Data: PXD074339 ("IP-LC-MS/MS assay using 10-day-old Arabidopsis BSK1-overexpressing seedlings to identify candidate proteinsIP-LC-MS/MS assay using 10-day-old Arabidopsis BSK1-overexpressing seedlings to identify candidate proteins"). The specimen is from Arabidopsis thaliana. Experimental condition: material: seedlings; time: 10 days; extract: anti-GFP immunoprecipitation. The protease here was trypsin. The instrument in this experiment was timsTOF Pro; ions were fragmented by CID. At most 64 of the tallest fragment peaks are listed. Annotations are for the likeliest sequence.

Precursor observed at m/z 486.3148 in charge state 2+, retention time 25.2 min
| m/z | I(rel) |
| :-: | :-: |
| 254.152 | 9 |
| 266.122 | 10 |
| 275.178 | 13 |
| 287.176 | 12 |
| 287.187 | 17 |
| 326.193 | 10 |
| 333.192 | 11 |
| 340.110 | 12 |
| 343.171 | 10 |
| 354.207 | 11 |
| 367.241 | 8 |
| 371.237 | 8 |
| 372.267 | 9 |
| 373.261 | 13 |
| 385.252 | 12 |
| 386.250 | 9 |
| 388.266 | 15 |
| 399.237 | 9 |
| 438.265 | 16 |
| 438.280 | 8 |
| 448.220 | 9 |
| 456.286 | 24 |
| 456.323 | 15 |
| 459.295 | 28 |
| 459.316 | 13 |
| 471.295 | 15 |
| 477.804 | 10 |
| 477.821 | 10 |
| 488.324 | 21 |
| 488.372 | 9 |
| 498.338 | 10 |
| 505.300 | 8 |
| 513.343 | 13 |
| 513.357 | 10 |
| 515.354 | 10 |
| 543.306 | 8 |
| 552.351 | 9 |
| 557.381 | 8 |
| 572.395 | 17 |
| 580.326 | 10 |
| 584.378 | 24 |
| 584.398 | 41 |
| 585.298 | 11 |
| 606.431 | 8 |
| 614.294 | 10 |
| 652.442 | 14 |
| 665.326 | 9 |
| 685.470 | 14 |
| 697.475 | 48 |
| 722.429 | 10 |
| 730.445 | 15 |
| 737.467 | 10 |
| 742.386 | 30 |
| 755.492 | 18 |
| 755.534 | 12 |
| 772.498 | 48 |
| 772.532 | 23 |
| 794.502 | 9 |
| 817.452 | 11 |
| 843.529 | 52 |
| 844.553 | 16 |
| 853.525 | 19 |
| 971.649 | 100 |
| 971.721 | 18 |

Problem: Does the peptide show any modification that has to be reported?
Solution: Negative.

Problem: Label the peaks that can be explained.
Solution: 275.178 -> y2, 459.295 -> y4, 685.470 -> y6, 772.498 -> y7, 843.529 -> y8, 287.176 -> b3, 513.343 -> b5, 584.378 -> b6, 697.475 -> b7, 371.237 -> y3-NH3, 477.804 -> precursor-NH3²⁺

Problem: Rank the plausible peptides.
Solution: KASLLALQK
Conf.: confident, 99%
Close rivals: none close

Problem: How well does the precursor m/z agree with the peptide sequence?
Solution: -2.5 ppm, based on a calculated m/z of 486.3160.

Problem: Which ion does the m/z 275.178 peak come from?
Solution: m/z: 275.178 | Ion: y2 | Description: the last 2 residues (QK), charge 1+

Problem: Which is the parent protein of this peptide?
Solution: Sister-chromatid cohesion protein 3 (SCC3, O82265), residues 327 to 335.